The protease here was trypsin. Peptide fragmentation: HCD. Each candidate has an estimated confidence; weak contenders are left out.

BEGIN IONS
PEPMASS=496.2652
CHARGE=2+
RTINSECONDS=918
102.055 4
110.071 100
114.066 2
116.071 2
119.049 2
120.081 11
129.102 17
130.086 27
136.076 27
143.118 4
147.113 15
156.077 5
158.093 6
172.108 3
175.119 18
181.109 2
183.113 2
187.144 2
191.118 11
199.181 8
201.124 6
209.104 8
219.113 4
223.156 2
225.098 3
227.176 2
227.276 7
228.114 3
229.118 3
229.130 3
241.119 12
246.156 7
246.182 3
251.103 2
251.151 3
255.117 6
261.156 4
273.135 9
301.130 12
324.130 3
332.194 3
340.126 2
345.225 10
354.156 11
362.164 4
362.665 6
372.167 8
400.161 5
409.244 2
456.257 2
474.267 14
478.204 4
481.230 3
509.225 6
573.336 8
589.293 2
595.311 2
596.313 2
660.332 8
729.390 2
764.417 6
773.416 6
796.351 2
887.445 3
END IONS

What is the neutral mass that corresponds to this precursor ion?
The value is 990.516 Da, the product of (m/z − 1.00728) and 2.

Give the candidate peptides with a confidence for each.
AFLAEQAGGK
Estimated confidence: very strong

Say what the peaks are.
- imm. E, 102.055
- imm. F, 120.081
- y(1)-18, 129.102
- y(1)-17, 130.086
- y(1), 147.113
- a(2), 191.118
- b(2), 219.113
- y(3), 261.156
- b(3), 332.194
- y(6), 589.293
- b(6), 660.332
- y(8), 773.416

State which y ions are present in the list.
y1, y3, y6 and y8.

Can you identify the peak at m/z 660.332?
The ion b(6) gives the peak at m/z 660.332; it corresponds to the first 6 residues (AFLAEQ), charge 1+.

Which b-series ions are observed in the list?
b2, b3 and b6.